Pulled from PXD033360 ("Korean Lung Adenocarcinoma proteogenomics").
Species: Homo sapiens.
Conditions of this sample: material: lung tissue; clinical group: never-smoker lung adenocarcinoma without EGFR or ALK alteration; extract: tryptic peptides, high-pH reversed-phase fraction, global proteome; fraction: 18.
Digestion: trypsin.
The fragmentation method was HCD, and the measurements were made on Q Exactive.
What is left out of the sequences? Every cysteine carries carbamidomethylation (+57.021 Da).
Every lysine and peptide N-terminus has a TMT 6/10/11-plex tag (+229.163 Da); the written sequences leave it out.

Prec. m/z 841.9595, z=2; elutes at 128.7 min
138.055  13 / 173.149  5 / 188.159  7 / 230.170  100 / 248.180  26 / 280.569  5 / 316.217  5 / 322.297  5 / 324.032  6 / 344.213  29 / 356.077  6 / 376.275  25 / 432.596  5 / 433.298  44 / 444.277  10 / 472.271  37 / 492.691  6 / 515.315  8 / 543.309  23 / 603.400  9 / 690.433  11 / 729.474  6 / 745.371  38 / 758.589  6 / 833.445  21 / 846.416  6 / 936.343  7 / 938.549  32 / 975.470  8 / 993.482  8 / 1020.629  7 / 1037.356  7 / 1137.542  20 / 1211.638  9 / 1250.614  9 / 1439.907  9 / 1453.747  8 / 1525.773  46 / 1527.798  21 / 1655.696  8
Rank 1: NQASDTFSGIGK [99%]
Mods: only the fixed ones | Monoisotopic mass: 1681.9041 Da | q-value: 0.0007 | Organism: Homo sapiens | Neutral mass: 1681.904 Da | Cleavage: one end was not made by the enzyme | Order not shown by the fragments: S4-D5
Fragment matches:
  230.17 whole tag
  316.22 a(1)
  344.21 b(1)
  376.28 y(1)
  433.30 y(2)
  444.28 a(2)
  472.27 b(2)
  515.32 a(3)
  543.31 b(3)
  603.40 y(4)
  690.43 y(5)
  745.37 b(5)
  833.45 prec-17(2+)
  846.42 b(6)
  938.55 y(7)
  975.47 b(7)-18
  993.48 b(7)
  1137.54 b(9)
  1211.64 y(10)
  1250.61 b(10)